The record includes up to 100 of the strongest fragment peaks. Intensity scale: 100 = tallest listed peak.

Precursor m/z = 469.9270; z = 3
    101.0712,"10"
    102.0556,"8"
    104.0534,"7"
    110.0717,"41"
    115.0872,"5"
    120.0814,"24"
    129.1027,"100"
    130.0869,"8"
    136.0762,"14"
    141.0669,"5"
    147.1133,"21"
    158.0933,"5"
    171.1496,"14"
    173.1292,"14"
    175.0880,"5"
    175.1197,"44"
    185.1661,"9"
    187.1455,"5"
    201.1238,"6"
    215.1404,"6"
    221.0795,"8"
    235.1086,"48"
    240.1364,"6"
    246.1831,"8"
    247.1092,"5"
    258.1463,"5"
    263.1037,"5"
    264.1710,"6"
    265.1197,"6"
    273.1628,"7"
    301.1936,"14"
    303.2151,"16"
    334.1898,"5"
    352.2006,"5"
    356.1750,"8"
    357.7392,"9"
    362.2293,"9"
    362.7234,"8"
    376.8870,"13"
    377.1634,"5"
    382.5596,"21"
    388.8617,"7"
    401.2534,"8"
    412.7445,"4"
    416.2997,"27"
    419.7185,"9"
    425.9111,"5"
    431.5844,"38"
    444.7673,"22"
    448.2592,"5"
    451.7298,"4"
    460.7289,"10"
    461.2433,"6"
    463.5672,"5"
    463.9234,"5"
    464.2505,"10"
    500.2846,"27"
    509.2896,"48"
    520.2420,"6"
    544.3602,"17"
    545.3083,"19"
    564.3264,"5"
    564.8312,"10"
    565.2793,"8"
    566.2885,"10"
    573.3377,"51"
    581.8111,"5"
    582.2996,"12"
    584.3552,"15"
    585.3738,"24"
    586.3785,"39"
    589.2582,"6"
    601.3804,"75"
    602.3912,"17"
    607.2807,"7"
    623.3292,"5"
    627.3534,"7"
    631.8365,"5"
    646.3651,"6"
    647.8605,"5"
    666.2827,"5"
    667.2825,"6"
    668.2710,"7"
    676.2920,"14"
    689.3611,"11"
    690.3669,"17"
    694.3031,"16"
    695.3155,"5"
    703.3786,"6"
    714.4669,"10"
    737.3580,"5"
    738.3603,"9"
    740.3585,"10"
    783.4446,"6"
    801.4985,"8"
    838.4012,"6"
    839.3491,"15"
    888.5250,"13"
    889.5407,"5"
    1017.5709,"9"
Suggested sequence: DFKESSLGQLKR
Conf.: near certain
Alternatives: nothing close
Mass error: +5.2 ppm
Backbone bonds with an ion: 11 of 11
Protein: Methyl-accepting chemotaxis protein (DVU_1857, Q72AY3)
Measured neutral mass: 1406.759 Da
Annotated peaks:
101.0712	Imm-Q
102.0556	Imm-E
120.0814	Imm-F
158.0933	y1-NH3
173.1292	int SL-CO
175.1197	y1
201.1238	int SL
235.1086	a2
240.1364	int KE-H2O
258.1463	int KE
263.1037	b2
264.1710	y4-NH3++
301.1936	y5++
303.2151	y2
357.7392	y6++
382.5596	y10+++
401.2534	y7++
416.2997	y3
431.5844	y11+++
444.7673	y8++
463.9234	parent-H2O+++
464.2505	parent-NH3+++
500.2846	y9-H2O++
509.2896	y9++
520.2420	b4
544.3602	y4
564.3264	y10-H2O++
573.3377	y10++
584.3552	y5-NH3
589.2582	b5-H2O
601.3804	y5
607.2807	b5
676.2920	b6-H2O
694.3031	b6
714.4669	y6
801.4985	y7
888.5250	y8
1017.5709	y9

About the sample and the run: The study's record names Nitratidesulfovibrio vulgaris str. Hildenborough and Methanococcus maripaludis S2. Experimental condition: material: whole cells; medium: CCMA medium, anaerobic, 37 °C; time: stationary phase. Peptides were generated by digestion with trypsin. Instrument used: Orbitrap Exploris 480. Fragmentation used: HCD.